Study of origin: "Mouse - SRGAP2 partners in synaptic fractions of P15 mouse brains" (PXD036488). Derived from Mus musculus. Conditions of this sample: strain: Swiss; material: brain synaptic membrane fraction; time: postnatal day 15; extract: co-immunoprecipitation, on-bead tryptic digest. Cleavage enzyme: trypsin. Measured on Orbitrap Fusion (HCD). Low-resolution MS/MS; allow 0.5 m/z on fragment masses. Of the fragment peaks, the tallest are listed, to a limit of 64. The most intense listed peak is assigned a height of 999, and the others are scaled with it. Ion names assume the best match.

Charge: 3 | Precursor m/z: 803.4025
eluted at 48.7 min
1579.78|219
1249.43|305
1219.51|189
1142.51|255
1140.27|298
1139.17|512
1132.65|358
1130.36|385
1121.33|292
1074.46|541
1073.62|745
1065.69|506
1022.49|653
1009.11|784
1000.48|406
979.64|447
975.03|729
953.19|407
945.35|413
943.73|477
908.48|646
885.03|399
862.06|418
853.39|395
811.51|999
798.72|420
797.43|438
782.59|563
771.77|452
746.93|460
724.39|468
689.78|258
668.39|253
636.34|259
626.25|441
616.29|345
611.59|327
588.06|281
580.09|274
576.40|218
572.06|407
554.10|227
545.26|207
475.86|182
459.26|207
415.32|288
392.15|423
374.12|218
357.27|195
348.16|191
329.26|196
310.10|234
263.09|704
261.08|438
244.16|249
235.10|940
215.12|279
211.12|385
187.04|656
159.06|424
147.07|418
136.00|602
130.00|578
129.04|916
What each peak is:
147.07: y1
261.08: y2
459.26: y4
588.06: y5
415.32: y7++
580.09: y10++
1009.11: y17++
1073.62: y18++
1139.17: y19++
263.09: b2
392.15: b3
636.34: b5
1022.49: b8
1121.33: b9
1249.43: b10
1579.78: b13
129.04: y1-H2O
244.16: y2-NH3
1142.51: y10-NH3
374.12: b3-H2O
235.10: a2
797.43: precursor-H2O+++
Candidates:
- MMEIMTREVQTNDLKEVVNK (prob. 0.99)
Chemical formula: C100H174N28O34S3
Calculated monoisotopic mass: 2407.1909 Da
Matched intensity: 37%
Bond coverage: 12 of 19
Residues whose order the peaks leave open: I4-M5, T6-E8, T11-D13, L14-K15